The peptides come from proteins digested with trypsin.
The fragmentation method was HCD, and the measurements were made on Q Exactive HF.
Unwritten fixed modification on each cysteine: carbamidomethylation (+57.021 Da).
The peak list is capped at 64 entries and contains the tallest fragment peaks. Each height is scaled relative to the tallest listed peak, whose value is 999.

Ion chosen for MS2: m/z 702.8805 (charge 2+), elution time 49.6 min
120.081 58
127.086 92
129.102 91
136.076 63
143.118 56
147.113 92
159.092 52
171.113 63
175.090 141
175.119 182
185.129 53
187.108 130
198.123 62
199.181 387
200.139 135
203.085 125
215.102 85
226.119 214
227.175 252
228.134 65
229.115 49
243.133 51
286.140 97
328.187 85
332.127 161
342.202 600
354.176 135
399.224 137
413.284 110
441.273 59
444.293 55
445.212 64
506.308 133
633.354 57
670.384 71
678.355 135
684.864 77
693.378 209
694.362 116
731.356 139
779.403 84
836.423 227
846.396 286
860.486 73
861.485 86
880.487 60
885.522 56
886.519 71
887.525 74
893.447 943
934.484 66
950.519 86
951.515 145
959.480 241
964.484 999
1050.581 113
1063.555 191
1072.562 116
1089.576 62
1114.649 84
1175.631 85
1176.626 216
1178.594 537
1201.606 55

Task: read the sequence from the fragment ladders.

At charge 2+, a precursor m/z of 702.8805 gives a neutral mass of 1403.746 Da.

y ladder, read from the C-terminal end, beginning with water plus a proton (19.018):
y1 175.119: +156.101 = R
y? 506.308: +331.189 = a gap, left open
y? 678.355: +172.047 = a mass that would fit D + G
y? 779.403: +101.048 = T
y? 836.423: +57.020 = G
y? 893.447: +57.024 = G
y? 964.484: +71.037 = A
y? 1063.555: +99.071 = V
From: last y ion; to: whole peptide (MH+); difference: 341.20 = a gap, left open

Take a proton (1.007) as the start and read the b series from the N-terminus:
b2 227.175: +226.168 = a mass that would fit L/I + L/I
b3 342.202: +115.027 = D
b4 441.273: +99.071 = V

Putting the steps together: [226.168 Da]DVAGGT[172.047 Da][331.189 Da]R. This is not a full sequence.

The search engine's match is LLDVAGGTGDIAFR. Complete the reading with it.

LL weighs 226.168, for the gap of 226.168.
GD weighs 172.048, for the gap of 172.047.
IAF weighs 331.190, for the gap of 331.189.
Calculated mass 1403.741 Da; observed 1403.746 Da.

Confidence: high, 99%
Assigned peaks: 120.08 is Imm-F | 143.12 is internal-VA-CO | 171.11 is internal-VA | 175.12 is y1+ | 185.13 is internal-IA | 187.11 is internal-DV-CO | 199.18 is a2+ | 215.10 is internal-DV | 227.18 is b2+ | 228.13 is internal-VAG | 286.14 is internal-DVA | 328.19 is internal-LDV | 342.20 is b3+ | 399.22 is internal-LDVA | 441.27 is b4+ | 506.31 is y4+ | 678.36 is y6+ | 694.36 is p-NH3++ | 779.40 is y7+ | 836.42 is y8+ | 893.45 is y9+ | 964.48 is y10+ | 1063.56 is y11+
Likely also present: AMELLDGDDGVLR/2 at m/z 702.35, with 203.09 is b2+ | 332.13 is b3+ | 444.29 is y4+ | 445.21 is b4+ | 846.40 is y8+ | 959.48 is y9+ | 1072.56 is y10+ | 1201.61 is y11+